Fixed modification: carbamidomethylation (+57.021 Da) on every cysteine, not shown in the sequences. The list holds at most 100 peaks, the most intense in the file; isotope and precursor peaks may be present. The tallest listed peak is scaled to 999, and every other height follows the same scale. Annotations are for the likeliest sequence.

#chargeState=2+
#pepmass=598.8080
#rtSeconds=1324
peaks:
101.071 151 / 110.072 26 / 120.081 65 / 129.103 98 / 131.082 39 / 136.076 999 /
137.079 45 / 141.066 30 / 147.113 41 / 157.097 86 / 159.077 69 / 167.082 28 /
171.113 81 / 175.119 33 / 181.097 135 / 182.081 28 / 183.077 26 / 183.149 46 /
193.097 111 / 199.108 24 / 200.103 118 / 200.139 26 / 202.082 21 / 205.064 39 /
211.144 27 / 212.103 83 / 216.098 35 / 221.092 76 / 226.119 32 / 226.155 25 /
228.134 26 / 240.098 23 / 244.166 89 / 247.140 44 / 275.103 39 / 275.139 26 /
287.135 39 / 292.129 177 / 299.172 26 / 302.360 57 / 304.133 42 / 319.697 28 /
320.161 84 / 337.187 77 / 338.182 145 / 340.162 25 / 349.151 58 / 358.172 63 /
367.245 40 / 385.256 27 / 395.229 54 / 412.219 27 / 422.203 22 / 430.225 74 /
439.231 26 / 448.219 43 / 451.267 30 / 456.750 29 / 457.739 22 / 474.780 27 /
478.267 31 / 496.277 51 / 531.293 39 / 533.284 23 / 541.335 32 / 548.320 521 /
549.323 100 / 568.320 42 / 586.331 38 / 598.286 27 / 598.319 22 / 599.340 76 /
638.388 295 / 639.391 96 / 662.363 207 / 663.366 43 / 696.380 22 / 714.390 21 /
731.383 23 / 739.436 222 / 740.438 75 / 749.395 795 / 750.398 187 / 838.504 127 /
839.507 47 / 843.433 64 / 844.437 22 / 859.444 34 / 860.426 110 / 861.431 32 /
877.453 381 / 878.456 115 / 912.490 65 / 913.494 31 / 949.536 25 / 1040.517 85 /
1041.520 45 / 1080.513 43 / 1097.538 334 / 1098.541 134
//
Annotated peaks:
ion	m/z
y1 +Y	182.081
y2 +R	338.182
y3 +I	451.267
y4 +P	548.320
y5 +N	662.363
y6 +S	749.395
y7 +Q	877.453
y7(2+)	439.231
y8 +Y	1040.517
y9 +G	1097.538
b2 +VG	157.097
b3 +Y	320.161
b4 +Q	448.219
y4-NH3	531.293
y6-H2O	731.383
y7-NH3	860.426
y7-H2O(2+)	430.225
y9-NH3	1080.513
a2	129.103
internal PI-CO	183.149
internal GY-CO	193.097
internal SN	202.082
internal PI	211.144
internal NP	212.103
internal QS	216.098
internal GY	221.092
internal YQ	292.129
internal GYQ	349.151
internal PIR	367.245
internal SNPI	412.219
imm(Q)	101.071
imm(Y)	136.076
imm(Y) M+1	137.079
y4 M+1	549.323
y5 M+1	663.366
y6 M+1	750.398
y7-NH3 M+1	861.431
y7 M+1	878.456
y8 M+1	1041.520
y9 M+1	1098.541
Assignment: VGYQSNPIRY
Assignment confidence: confident, 99%
PTMs: none | Molecular formula: C54H81N15O16 | Theoretical neutral mass: 1195.5986 Da | Precursor error: +2.4 ppm | Matched intensity: 65% | Bonds covered: 9 of 9 | Precursor neutral mass: 1195.601 Da

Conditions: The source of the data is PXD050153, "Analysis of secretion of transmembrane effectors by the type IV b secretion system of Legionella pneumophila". The sample was obtained from Legionella pneumophila. Cleaved with trypsin. Acquisition details: instrument Q Exactive, fragmentation HCD.